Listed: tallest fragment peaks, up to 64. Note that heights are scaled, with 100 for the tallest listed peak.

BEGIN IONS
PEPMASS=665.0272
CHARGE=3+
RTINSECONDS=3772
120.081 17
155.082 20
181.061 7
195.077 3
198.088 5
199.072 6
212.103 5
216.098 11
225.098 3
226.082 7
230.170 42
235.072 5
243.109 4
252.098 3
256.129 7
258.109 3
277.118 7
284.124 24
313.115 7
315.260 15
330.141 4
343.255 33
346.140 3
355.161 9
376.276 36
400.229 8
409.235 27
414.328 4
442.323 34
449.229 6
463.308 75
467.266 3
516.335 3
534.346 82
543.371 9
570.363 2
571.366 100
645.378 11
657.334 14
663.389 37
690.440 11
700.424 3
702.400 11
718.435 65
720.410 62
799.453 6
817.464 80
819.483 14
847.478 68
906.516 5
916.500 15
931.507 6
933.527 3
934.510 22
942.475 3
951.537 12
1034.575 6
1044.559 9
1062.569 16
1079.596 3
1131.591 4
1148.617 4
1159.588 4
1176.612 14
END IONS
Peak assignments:
y1 +K[TMT6plex]	376.276
y2 +S	463.308
y3 +A	534.346
y4 +E	663.389
y5 +G	720.410
y6 +P	817.464
y6++	409.235
y7 +N	931.507
b1 +[TMT6plex]-I	343.255
b2 +V	442.323
b3 +E	571.366
b4 +F	718.435
b5 +E	847.478
b6 +S	934.510
b7 +Q	1062.569
b8 +N	1176.612
y3-H2O	516.335
y4-H2O	645.378
y5-H2O	702.400
y6-H2O	799.453
y6-H2O++	400.229
b4-H2O	700.424
b6-H2O	916.500
b7-H2O	1044.559
b8-NH3	1159.588
a1	315.260
a2	414.328
a3	543.371
a4	690.440
a5	819.483
a6	906.516
a7	1034.575
a8	1148.617
internal PG	155.082
internal SQ-H2O	198.088
internal NP	212.103
internal SQ	216.098
internal QN	243.109
internal GEA	258.109
internal EF	277.118
internal PGE	284.124
internal SQN	330.141
internal PGEA	355.161
immonium F	120.081
cleaved tag	230.170
Assignment: [TMT6plex]-IVEFESQNPGEASK[TMT6plex] (confidence 99%)
Modified residues: a TMT 6/10/11-plex tag on the N-terminus and a TMT 6/10/11-plex tag on K14
Calculated mass: 1992.0570 Da
Matched intensity: 91%
Protein: Tripeptidyl-peptidase 2 (TppII, Q9V6K1)
Organism: Drosophila melanogaster
Precursor neutral mass: 1992.060 Da

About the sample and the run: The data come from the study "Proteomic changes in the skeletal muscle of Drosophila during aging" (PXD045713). Organism(s): Drosophila melanogaster. Sample conditions: run type: fraction series; strain: w1118; material: thorax (skeletal muscle), male; mixed conditions: age 1 week and 8 weeks; fraction: 14. Proteins were subjected to digestion with trypsin. The instrument in this experiment was Orbitrap Fusion; ions were fragmented by HCD.